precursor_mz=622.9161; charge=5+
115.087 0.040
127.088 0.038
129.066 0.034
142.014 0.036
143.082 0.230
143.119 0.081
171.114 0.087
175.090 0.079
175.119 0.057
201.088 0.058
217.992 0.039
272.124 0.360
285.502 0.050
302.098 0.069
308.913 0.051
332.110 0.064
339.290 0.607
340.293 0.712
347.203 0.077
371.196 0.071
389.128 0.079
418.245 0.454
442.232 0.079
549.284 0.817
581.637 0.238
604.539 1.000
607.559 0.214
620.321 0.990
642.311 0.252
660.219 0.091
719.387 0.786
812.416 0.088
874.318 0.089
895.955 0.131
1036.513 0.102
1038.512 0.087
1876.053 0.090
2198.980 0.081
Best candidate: AAELGAELGAQAISHLEEVSDEGIVAMATAR via the M+1 peak
Confidence: 90%
Alternatives: none found
PTMs: none | Chemical formula: C131H217N37O48S | Intensity explained: 58% | Bond coverage: 12 of 30 | Protein: Probable imidazolonepropionase (AMDHD1, Q96NU7) | Species: Homo sapiens
Peak labels:
mz,ion
175.119,y1
347.203,y3
418.245,y4
549.284,y5
620.321,y6
719.387,y7
143.082,b2
272.124,b3
442.232,b5
642.311,b7
812.416,b9
895.955,b18(2+)
115.087,a2
129.066,internal GA
143.119,internal LG-CO
171.114,internal LG
201.088,internal AE
302.098,internal DEG
332.110,internal SDE
371.196,internal AELG
389.128,internal SDEG

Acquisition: Sample source (organism): Homo sapiens. The digestion used trypsin. Acquired with HCD fragmentation.